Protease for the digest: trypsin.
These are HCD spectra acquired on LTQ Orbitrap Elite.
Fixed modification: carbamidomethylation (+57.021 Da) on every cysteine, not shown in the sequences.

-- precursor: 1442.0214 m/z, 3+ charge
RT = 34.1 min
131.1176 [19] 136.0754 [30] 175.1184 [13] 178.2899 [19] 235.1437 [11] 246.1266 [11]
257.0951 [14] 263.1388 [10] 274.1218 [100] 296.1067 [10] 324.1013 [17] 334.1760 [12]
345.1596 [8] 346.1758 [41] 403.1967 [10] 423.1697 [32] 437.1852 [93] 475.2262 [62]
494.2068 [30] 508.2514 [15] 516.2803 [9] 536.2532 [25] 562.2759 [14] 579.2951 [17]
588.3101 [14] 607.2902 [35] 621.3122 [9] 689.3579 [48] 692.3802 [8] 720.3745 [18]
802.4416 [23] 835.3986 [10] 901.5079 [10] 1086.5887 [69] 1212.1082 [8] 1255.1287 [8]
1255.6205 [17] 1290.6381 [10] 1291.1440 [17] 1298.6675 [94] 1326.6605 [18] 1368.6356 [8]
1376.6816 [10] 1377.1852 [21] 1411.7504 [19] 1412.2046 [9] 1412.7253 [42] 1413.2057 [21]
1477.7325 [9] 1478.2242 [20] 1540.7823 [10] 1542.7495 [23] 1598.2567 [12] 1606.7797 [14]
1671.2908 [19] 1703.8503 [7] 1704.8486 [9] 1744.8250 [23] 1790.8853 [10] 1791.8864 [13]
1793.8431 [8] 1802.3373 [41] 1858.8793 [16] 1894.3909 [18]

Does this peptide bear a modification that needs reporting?
Yes - oxidation on M12.

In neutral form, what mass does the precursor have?
It comes to 4323.042 Da, via (m/z − 1.00728) × 3.

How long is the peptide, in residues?
Its length is 39 residues.

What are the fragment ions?
175.1184  y1 +R
475.2262  y4 +GNE
588.3101  y5 +I
689.3579  y6 +T
802.4416  y7 +I
901.5079  y8 +V
1086.5887  y10 +GQ
1298.6675  y12 +PD
1411.7504  y13 +L
1540.7823  y14 +E
1703.8503  y15 +Y
1790.8853  y16 +S
1255.1287  y23++
1290.6381  y24++ +A
1376.6816  y26++ +TA
1412.2046  y27++ +A
274.1218  b2 +LC
437.1852  b3 +Y
536.2532  b4 +V
607.2902  b5 +A
720.3745  b6 +L
835.3986  b7 +D
1598.2567  y30-H2O++
246.1266  a2
579.2951  a5
692.3802  a6
235.1437  internal YV-CO
263.1388  internal YV
296.1067  internal CY-CO
324.1013  internal CY
334.1760  internal YVA
423.1697  internal CYV
494.2068  internal CYVA
136.0754  immonium Y
1255.6205  y23++ isotope
1291.1440  y24++ isotope
1377.1852  y26++ isotope
1704.8486  y15 isotope
1791.8864  y16 isotope

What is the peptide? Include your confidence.
- LCYVALDFENEM[+15.9949]ATAASSSSLEKSYELPDGQVITIGNER - 0.99

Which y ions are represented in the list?
y1, y4, y5, y6, y7, y8, y10, y12, y13, y14, y15, y16, y23, y24, y26 and y27.

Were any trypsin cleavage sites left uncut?
Uncut after K23; total 1.